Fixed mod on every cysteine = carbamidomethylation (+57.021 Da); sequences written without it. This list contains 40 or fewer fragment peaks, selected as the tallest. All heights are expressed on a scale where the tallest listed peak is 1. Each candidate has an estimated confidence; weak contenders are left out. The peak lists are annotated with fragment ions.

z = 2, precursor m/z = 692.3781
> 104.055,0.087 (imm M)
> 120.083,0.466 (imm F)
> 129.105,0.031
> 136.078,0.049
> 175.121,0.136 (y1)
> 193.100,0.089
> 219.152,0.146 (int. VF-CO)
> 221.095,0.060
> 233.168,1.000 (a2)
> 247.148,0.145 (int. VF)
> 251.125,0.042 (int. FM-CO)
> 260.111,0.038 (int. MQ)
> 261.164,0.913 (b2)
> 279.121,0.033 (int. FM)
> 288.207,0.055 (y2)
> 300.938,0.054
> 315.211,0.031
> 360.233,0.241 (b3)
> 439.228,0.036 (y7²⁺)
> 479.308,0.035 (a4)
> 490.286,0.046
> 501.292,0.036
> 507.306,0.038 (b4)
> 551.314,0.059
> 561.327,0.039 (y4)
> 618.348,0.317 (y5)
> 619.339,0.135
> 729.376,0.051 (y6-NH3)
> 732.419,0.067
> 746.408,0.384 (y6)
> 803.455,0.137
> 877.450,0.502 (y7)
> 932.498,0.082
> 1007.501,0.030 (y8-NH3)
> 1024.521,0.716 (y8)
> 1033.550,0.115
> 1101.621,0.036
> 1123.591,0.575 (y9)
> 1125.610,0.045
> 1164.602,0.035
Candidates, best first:
- FIVFMQGCLLR [99%]
PTMs: only the fixed ones; Elemental formula: C64H102N16O14S2; Precursor mass error: +15.4 ppm; Share of listed intensity explained: 84%; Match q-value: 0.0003; Taxon: Brochothrix thermosphacta; Measured neutral mass: 1382.742 Da; Order not fixed by the main ion series: F1-I2, C8-L9
Likely co-fragmented peptide: GYMTEAIEAMIR/2 at m/z 692.84, with 221.095 = b2; 490.286 = y4; 732.419 = y6; 803.455 = y7; 932.498 = y8; 1033.550 = y9

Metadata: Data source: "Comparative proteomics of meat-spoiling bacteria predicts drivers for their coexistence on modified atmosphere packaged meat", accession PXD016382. Experimental condition: material: bacterial cells; medium: meat simulation medium; time: exponential growth phase. Cleaved with trypsin. Peptides were fragmented with HCD and the spectra were recorded on Q Exactive HF-X.